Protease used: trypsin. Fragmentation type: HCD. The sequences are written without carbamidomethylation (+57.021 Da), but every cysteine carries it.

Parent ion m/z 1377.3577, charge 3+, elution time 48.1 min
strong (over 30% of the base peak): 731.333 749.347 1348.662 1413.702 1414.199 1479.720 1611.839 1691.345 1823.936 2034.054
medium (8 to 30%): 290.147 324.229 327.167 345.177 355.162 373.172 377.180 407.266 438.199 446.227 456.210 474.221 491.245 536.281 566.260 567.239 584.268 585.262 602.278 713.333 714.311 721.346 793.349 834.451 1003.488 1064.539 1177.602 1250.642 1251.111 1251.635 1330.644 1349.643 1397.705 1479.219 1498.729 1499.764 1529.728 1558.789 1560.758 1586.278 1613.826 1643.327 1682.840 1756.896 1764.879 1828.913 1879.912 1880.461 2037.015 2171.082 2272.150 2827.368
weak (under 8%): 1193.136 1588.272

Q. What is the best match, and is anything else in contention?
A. N[Deamidated]GSITQFPILTMPNDDITHPIPDLTGYITEGQIFVDR
Confidence: high
Alternative assignments: none found

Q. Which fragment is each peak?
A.
m/z 1414.199: y25++ isotope
m/z 1691.345: y30++
m/z 2034.054: y18
m/z 1823.936: y16
m/z 1413.702: y25++
m/z 749.347: b7
m/z 1479.720: y26++ isotope
m/z 731.333: b7-H2O
m/z 1611.839: y14
m/z 584.268: b6-H2O
m/z 1529.728: y27++
m/z 602.278: b6
m/z 1764.879: y31++
m/z 834.451: y7
m/z 355.162: b4-H2O
m/z 1479.219: y26++
m/z 585.262: b6-NH3
m/z 456.210: b5-H2O
m/z 1586.278: y28++
m/z 474.221: b5
m/z 1682.840: y30-NH3++
m/z 377.180: TQF internal
m/z 1064.539: y9
m/z 1251.111: b23-H2O++
m/z 373.172: b4
m/z 2171.082: y19
m/z 1397.705: y12
m/z 446.227: a5
m/z 1177.602: y10
m/z 345.177: a4
m/z 536.281: y4
m/z 2272.150: y20
m/z 721.346: a7
m/z 1828.913: y32++
m/z 290.147: y2
m/z 1498.729: y13
m/z 1250.642: y22++
m/z 324.229: PIL internal
m/z 1193.136: y21++

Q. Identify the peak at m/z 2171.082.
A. m/z 2171.082: y19, the last 19 residues (HPIPDLTGYITEGQIFVDR), charge 1+.

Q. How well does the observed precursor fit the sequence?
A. Theoretical m/z = 1377.3524, thus error = +3.8 ppm.

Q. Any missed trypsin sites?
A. None were missed.

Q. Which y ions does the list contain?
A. y2, y4, y7, y9, y10, y12, y13, y14, y16, y18, y19, y20, y21, y22, y25, y26, y27, y28, y30, y31 and y32.